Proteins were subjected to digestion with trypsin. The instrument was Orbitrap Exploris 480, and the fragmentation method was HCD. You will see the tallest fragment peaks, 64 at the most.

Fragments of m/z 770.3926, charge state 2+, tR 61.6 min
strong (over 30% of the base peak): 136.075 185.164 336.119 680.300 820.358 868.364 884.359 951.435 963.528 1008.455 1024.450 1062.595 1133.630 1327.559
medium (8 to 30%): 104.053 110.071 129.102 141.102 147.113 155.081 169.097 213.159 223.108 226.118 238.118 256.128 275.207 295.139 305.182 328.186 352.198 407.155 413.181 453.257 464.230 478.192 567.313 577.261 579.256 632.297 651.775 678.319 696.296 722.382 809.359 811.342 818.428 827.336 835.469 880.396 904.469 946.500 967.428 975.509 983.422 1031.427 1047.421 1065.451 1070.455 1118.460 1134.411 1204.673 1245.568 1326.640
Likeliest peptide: DGYAAVQLGFQDKK
Match probability: 0.99
Molecular formula: C69H106N18O22
Theoretical neutral mass: 1538.7729 Da
Explained intensity: 27%
Backbone bonds with an ion: 8 of 13
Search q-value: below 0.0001
Order not fixed by the main ion series: D1-Y3, G9-D12
Fragment assignments:
- y1-H2O, 129.102
- immonium Y, 136.075
- y1, 147.113
- y2, 275.207
- b3, 336.119
- b4, 407.155
- b5, 478.192
- y10++, 567.313
- b6, 577.261
- y6, 722.382
- y7, 835.469
- y8-NH3, 946.500
- y8, 963.528
- y9, 1062.595
- y10, 1133.630
- y11, 1204.673
Probable second peptide in the scan: TLHPDNMAAGPASYGM(ox)TDTMGR (3+, m/z 770.67): b3 352.198, y4 464.230, y5 579.256, b6 678.319, y6 680.300, b7 809.359, y7 827.336, b8 880.396, y8 884.359, b9 951.435, b10 1008.455, y9 1047.421